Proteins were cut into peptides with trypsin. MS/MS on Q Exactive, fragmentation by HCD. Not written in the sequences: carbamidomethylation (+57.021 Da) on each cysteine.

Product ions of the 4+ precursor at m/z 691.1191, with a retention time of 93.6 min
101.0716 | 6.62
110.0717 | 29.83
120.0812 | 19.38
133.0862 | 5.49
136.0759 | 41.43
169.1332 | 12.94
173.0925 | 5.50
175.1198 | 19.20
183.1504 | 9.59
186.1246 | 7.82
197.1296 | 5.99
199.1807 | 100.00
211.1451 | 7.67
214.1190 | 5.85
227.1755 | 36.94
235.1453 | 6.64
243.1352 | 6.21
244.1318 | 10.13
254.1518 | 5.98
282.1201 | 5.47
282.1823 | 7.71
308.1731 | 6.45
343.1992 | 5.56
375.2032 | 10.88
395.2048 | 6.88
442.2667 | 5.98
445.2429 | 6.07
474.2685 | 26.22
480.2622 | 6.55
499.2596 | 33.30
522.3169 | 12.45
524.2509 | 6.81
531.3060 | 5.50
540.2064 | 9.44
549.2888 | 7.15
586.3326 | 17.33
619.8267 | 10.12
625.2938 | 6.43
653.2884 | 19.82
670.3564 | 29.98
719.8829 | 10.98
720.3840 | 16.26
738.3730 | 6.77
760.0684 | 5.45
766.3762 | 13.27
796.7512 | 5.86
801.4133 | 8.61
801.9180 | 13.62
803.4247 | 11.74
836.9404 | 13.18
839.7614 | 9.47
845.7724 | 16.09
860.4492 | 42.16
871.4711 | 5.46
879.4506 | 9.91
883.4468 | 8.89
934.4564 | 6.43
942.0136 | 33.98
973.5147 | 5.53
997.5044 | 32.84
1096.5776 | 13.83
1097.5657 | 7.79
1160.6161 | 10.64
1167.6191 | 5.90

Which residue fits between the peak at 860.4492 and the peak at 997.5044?
The interval measures 137.0552 and matches histidine (H), residue mass 137.0589.

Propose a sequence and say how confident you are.
1. ILEESGHLPLAYVTAAVHGLTDVAER | 0.99

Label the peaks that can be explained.
Imm-H 110.0717, Imm-Y 136.0759, int(TA) 173.0925, y1 175.1198, int(LP-CO) 183.1504, a2 199.1807, int(LP) 211.1451, b2 227.1755, int(LE) 243.1352, int(TAA) 244.1318, int(SGH) 282.1201, int(PLA) 282.1823, int(GHL) 308.1731, int(VTAA) 343.1992, y3 375.2032, int(SGHL) 395.2048, int(PLAY) 445.2429, y4 474.2685, y14(3+) 480.2622, y9(2+) 499.2596, y12(2+) 619.8267, y13(2+) 670.3564, y14(2+) 719.8829, y14(2+) iso1 720.3840, b7 766.3762, y15(2+) 801.4133, y15(2+) iso1 801.9180, y7 803.4247, y16(2+) 836.9404, y24(3+) 845.7724, y8 860.4492, b8 879.4506, y25(3+) 883.4468, y18(2+) 942.0136, y9 997.5044, y10 1096.5776, b11 1160.6161, y11 1167.6191

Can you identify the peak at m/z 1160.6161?
The peak at m/z 1160.6161 comes from b11, that is, the first 11 residues (ILEESGHLPLA), charge 1+.

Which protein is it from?
Coatomer subunit alpha (AXG93_3671s1210, A0A176WJ72), residues 751 to 776; number of other genes with the same peptide: 1.

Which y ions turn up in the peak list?
y1, y3, y4, y7, y8, y9, y10, y11, y12, y13, y14, y15, y16, y18, y24 and y25.

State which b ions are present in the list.
b2, b7, b8 and b11.